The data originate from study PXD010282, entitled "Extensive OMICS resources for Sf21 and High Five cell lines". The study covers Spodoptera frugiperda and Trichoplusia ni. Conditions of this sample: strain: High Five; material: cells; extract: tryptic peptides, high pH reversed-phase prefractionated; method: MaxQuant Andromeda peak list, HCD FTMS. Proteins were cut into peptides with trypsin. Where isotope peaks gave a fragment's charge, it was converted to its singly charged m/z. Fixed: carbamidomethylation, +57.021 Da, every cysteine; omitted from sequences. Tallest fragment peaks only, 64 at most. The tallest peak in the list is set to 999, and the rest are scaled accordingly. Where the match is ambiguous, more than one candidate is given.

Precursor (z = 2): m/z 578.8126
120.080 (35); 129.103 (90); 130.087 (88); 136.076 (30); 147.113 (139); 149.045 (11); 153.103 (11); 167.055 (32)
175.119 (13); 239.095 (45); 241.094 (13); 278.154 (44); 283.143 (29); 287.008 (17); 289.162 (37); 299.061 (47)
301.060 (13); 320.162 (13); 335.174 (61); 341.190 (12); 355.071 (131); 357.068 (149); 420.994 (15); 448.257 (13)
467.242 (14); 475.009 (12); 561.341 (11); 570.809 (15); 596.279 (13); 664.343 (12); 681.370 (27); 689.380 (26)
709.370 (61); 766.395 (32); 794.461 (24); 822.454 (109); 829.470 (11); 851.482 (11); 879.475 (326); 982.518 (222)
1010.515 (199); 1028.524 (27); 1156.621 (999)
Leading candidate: FYREILGMK
Chance of being right: 99%
Also possible: nothing close
Calculated mass: 1155.6111 Da; Mass error: -0.3 ppm; Measured neutral mass: 1155.611 Da
Interpreted peaks: 120.080 is Imm-F | 129.103 is y1-H2O | 130.087 is y1-NH3 | 136.076 is Imm-Y | 147.113 is y1 | 278.154 is y2 | 283.143 is a2 | 335.174 is y3 | 448.257 is y4 | 467.242 is b3 | 561.341 is y5 | 596.279 is b4 | 681.370 is a5 | 709.370 is b5 | 794.461 is a6 | 822.454 is b6 | 829.470 is y7-NH3 | 851.482 is a7 | 879.475 is b7 | 982.518 is a8 | 1010.515 is b8 | 1156.621 is p